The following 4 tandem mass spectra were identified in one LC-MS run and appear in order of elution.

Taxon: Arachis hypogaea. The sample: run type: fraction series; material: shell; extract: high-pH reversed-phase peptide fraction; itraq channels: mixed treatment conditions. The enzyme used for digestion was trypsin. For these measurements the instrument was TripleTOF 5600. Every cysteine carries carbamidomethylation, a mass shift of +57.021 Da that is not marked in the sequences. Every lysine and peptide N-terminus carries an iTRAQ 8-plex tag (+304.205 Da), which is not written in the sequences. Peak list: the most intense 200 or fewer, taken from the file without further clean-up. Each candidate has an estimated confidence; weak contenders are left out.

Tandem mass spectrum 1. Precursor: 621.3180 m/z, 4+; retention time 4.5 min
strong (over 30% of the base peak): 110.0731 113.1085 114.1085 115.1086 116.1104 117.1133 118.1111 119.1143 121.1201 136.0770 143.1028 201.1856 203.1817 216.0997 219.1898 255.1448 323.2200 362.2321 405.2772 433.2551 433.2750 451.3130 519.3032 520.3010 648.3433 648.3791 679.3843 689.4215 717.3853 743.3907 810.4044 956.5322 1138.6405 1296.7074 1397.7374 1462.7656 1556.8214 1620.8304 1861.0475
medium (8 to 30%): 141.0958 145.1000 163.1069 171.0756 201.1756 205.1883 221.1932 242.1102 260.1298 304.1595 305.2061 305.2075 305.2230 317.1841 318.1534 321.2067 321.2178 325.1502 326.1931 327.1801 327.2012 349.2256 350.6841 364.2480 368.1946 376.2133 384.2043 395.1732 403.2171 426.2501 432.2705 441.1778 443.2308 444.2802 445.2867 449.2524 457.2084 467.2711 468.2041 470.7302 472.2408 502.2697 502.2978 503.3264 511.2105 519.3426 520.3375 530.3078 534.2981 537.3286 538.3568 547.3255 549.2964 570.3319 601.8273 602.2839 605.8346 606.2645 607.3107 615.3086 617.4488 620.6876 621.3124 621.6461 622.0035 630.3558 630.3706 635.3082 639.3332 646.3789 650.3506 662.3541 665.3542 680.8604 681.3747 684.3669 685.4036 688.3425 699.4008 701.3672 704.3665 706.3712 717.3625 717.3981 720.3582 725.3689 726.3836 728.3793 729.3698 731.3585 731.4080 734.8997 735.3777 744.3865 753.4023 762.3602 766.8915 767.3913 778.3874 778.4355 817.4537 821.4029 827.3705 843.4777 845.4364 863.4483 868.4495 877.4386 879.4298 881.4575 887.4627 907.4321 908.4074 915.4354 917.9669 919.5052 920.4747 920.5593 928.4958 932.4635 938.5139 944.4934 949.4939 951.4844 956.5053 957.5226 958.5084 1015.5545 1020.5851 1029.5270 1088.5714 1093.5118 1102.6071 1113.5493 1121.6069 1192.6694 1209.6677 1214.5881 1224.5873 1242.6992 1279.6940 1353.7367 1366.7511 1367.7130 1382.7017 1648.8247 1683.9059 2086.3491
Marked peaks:
743.3907  y7
601.8273  y11++
680.8604  y13++
766.8915  y15++
810.4044  y16++
917.9669  y18++
362.2321  b1
433.2750  b2
520.3010  b3
863.4483  b6
255.1448  y2-NH3
679.3843  y7-CH4SO
1138.6405  y11-CH4SO
1209.6677  y12-CH4SO
1296.7074  y13-CH4SO
734.8997  y15-CH4SO++
502.2978  b3-H2O
630.3558  b4-H2O
717.3853  b5-H2O
845.4364  b6-H2O
932.4635  b7-H2O
405.2772  a2
113.1085  reporter ion
114.1085  reporter ion
115.1086  reporter ion
116.1104  reporter ion
117.1133  reporter ion
118.1111  reporter ion
119.1143  reporter ion
121.1201  reporter ion
767.3913  y15++ iso1
Call: GASQSQSATSATTTRPGVM[Oxidation]APR
Match probability: 0.90
Alternative assignments: none
Mass error: -4.8 ppm
Share of listed intensity explained: 30%
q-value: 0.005
Source protein: MLO-like protein (MLO, A0A444Y7V0)
Organism: Arachis hypogaea
Neutral mass: 2481.243 Da

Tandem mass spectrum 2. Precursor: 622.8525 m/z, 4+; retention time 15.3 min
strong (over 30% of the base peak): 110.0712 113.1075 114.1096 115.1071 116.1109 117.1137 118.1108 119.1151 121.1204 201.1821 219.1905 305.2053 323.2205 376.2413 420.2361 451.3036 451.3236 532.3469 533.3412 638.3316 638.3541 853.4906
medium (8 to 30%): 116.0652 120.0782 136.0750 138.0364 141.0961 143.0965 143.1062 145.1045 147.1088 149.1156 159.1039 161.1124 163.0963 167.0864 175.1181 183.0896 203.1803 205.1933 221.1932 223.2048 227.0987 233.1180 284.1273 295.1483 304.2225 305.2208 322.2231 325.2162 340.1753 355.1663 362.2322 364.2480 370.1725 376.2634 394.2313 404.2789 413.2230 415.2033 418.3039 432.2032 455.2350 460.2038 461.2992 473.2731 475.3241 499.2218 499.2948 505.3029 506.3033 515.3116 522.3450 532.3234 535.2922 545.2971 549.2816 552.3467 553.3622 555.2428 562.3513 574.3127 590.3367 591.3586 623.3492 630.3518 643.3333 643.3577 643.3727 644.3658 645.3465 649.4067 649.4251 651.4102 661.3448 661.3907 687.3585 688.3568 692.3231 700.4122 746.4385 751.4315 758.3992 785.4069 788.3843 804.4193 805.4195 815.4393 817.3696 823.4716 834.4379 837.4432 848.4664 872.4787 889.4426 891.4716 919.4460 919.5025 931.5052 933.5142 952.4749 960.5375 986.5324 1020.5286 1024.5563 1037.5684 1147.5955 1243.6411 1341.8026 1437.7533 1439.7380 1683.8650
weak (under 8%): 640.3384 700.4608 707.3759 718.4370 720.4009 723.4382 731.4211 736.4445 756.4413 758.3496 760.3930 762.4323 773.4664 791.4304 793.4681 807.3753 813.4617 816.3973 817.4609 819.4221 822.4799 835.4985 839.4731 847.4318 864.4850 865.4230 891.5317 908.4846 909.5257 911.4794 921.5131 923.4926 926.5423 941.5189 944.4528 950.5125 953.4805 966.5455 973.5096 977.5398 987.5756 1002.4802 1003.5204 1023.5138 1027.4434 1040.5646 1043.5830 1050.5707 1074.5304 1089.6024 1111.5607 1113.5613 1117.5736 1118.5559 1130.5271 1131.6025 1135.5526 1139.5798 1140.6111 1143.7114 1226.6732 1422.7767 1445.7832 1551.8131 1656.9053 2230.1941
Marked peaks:
451.3236  y1
649.4251  y3
325.2162  y3++
736.4445  y4
793.4681  y5
1050.5707  y8
574.3127  y9++
638.3541  b3
751.4315  b4
822.4799  b5
1341.8026  b7
848.4664  b11++
718.4370  y4-H2O
505.3029  b2-H2O
839.4731  b11-H2O++
960.5375  b14-NH3++
723.4382  a4
113.1075  reporter ion
114.1096  reporter ion
115.1071  reporter ion
116.1109  reporter ion
117.1137  reporter ion
118.1108  reporter ion
119.1151  reporter ion
121.1204  reporter ion
Call: AFDLASKPEGAGSPTK
Match probability: 0.90
Alternative assignments: none
Mass error: -11.7 ppm
Share of listed intensity explained: 24%
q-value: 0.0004
Source protein: NAD(P)-binding domain-containing protein (Ahy_A04g019770, A0A445DGI7)
Organism: Arachis hypogaea
Neutral mass: 2487.381 Da

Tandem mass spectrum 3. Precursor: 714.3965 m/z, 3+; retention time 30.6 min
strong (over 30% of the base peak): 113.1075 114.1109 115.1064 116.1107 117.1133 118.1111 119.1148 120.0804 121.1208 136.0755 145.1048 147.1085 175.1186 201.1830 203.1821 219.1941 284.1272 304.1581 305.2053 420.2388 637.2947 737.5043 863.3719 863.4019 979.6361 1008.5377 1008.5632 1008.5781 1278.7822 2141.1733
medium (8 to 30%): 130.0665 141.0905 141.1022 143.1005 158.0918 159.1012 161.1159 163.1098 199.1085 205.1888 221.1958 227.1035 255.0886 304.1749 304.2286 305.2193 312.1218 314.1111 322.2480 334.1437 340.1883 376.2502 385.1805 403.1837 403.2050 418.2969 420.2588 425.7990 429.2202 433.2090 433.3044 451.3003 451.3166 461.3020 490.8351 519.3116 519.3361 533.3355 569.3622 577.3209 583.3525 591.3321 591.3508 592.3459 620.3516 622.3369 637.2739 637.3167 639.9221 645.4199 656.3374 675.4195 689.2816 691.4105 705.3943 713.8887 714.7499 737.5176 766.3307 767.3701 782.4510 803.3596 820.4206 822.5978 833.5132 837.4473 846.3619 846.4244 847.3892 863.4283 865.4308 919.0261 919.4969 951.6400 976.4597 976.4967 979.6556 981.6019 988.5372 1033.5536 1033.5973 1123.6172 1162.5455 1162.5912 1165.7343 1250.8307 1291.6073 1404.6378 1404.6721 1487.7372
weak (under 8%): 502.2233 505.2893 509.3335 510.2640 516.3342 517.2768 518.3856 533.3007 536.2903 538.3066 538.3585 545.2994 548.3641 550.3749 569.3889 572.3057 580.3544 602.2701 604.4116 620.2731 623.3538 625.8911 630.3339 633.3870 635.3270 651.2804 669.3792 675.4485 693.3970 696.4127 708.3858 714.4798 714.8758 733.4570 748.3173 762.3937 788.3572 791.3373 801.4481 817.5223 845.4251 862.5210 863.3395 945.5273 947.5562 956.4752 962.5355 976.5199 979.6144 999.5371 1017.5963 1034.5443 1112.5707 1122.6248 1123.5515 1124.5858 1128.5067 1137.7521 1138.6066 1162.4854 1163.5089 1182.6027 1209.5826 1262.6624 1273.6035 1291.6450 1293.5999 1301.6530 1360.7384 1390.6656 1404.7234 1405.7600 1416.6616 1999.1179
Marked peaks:
175.1186  y1
304.1581  y2
433.2090  y3
637.2947  y5
766.3307  y6
863.4019  y7
976.4597  y8
1162.5455  y9
1291.6073  y10
1404.6721  y11
737.5176  b1
425.7990  b2++
979.6361  b3
1165.7343  b4
583.3525  b4++
1278.7822  b5
919.4969  b10++
158.0918  y1-NH3
620.2731  y5-NH3
748.3173  y6-H2O
846.3619  y7-NH3
1273.6035  y10-H2O
822.5978  a2
951.6400  a3
708.3858  precursor-H2O+++
2141.1733  precursor
113.1075  reporter ion
114.1109  reporter ion
115.1064  reporter ion
116.1107  reporter ion
117.1133  reporter ion
118.1111  reporter ion
119.1148  reporter ion
121.1208  reporter ion
Call: KLEWLPEGFEER
Match probability: 0.99
Alternative assignments: none
Mass error: -4.7 ppm
Share of listed intensity explained: 37%
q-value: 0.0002
Neutral mass: 2140.168 Da

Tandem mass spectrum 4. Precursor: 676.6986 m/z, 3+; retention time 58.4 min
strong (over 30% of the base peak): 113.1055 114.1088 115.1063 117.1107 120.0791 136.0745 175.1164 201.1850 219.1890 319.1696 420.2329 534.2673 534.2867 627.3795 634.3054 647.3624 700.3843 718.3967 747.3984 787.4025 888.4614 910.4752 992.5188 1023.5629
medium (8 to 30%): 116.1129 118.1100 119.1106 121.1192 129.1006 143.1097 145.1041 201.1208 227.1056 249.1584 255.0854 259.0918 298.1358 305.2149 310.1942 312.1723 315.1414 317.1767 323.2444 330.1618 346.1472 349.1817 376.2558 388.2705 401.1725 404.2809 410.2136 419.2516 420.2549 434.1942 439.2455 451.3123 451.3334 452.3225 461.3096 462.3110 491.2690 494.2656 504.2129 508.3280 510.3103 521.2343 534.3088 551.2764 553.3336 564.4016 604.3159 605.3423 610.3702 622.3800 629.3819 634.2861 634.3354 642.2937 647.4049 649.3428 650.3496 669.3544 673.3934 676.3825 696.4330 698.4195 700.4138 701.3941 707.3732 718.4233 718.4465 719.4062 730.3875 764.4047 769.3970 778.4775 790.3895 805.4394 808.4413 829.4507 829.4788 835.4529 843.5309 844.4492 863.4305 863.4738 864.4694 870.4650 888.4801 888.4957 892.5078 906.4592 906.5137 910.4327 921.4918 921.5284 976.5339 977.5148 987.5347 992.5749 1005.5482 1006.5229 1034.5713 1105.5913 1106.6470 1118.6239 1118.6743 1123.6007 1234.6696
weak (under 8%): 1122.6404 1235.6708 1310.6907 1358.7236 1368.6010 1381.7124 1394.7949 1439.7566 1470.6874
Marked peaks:
175.1164  y1
319.1696  y3
434.1942  y4
521.2343  y5
634.3054  y6
747.3984  y7
910.4752  y8
1023.5629  y9
1310.6907  y12
1381.7124  y13
419.2516  b1
534.2867  b2
647.3624  b3
718.3967  b4
805.4394  b5
906.4592  b6
1005.5482  b7
1118.6239  b8
1394.7949  b10
504.2129  y5-NH3
1006.5229  y9-NH3
1105.5913  y10-NH3
700.3843  b4-H2O
888.4801  b6-H2O
987.5347  b7-H2O
136.0745  Y immonium
113.1055  reporter ion
114.1088  reporter ion
115.1063  reporter ion
116.1129  reporter ion
117.1107  reporter ion
118.1100  reporter ion
119.1106  reporter ion
121.1192  reporter ion
701.3941  b4-H2O iso1
719.4062  b4 iso1
Call: NDLASTVIYLISDGSR
Match probability: 0.99
Alternative assignments: none
Mass error: -5.0 ppm
Share of listed intensity explained: 38%
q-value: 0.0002
Neutral mass: 2027.074 Da